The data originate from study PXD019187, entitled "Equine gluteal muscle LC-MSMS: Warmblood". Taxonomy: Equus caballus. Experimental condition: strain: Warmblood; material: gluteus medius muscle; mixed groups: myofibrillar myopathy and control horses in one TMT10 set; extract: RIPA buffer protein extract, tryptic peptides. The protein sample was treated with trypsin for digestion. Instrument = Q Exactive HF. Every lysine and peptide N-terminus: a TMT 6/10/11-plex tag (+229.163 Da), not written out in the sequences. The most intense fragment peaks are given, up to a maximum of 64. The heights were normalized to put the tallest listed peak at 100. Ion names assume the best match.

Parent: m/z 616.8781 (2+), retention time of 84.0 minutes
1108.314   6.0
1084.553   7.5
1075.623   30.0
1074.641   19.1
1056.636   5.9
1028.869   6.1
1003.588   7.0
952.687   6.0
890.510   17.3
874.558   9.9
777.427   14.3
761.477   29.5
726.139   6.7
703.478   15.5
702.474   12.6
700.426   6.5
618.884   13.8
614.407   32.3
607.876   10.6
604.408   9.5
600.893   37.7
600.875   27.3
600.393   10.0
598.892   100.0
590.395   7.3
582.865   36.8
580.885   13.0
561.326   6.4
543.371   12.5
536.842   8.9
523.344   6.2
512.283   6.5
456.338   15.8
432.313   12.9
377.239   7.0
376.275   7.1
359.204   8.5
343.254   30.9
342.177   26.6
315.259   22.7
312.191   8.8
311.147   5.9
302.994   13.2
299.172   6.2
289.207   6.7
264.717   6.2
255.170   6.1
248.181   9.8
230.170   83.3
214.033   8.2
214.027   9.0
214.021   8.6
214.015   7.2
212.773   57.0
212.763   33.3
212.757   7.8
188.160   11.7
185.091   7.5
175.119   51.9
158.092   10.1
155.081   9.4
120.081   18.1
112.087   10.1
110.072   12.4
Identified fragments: 175.119 = y1; 359.204 = y3; 777.427 = y7; 890.510 = y8; 343.254 = b1; 456.338 = b2; 543.371 = b3; 614.407 = b4; 761.477 = b5; 874.558 = b6; 158.092 = y1-NH3; 342.177 = y3-NH3; 315.259 = a1; 607.876 = precursor-H2O(2+); 112.087 = Imm-R-NH3; 120.081 = Imm-F; 230.170 = whole tag
Possible peptides:
1. LLSAFLPSR | 99%
PTMs: only the fixed ones; Molecular formula: C55[13C]4H98N13[15N]O14; Share of listed intensity explained: 37%; Protein match: 1-acylglycerol-3-phosphate O-acyltransferase 5 (AGPAT5, F6VGH5); Protein positions: 37-45; Organism: Equus caballus; Stretches of unproven order: P7-S8